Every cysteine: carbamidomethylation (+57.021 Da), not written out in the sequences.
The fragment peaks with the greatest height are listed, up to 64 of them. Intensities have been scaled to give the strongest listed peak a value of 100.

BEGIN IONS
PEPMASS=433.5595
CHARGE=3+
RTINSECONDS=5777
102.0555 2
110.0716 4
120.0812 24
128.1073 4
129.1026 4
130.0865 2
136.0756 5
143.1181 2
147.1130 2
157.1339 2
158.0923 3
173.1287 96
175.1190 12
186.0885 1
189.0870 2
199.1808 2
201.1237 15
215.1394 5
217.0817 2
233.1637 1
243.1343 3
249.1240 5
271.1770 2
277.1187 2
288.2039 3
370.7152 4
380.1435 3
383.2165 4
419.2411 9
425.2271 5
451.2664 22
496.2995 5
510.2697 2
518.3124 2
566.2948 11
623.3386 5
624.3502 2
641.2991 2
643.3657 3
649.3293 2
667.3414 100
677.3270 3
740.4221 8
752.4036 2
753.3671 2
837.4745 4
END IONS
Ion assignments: 175.1190 (y1 +R), 383.2165 (y3 +AH), 496.2995 (y4 +L), 643.3657 (y5 +F), 740.4221 (y6 +P), 370.7152 (y6++), 837.4745 (y7 +P), 419.2411 (y7++), 277.1187 (b2 +FE), 158.0923 (y1-NH3), 249.1240 (a2), 102.0555 (immonium E), 110.0716 (immonium H), 120.0812 (immonium F)
Top hit: FENAPPFLAHR
Conf.: near certain
Molecular formula: C61H87N17O15
Precursor error: -0.1 ppm
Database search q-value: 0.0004
Observed mass: 1297.657 Da
Order taken from the database: F1-E2, N3-A4, A9-H10

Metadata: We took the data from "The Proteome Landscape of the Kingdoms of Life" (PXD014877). A survey of the proteomes of about 100 taxonomically diverse organisms from all kingdoms of life (bacteria, archaea, protists, fungi, plants, animals), measured with one standardized workflow using a microstructured chromatography column. Eukaryotic digests were split into 8 high-pH reversed-phase fractions, while prokaryotes were measured as single runs. The data are used to compare proteome composition across species and to train peptide property prediction. Recorded for this sample: organism: Gallus gallus; fraction: high-pH fraction 7. Protease: trypsin. MS/MS on Q Exactive, fragmentation by HCD.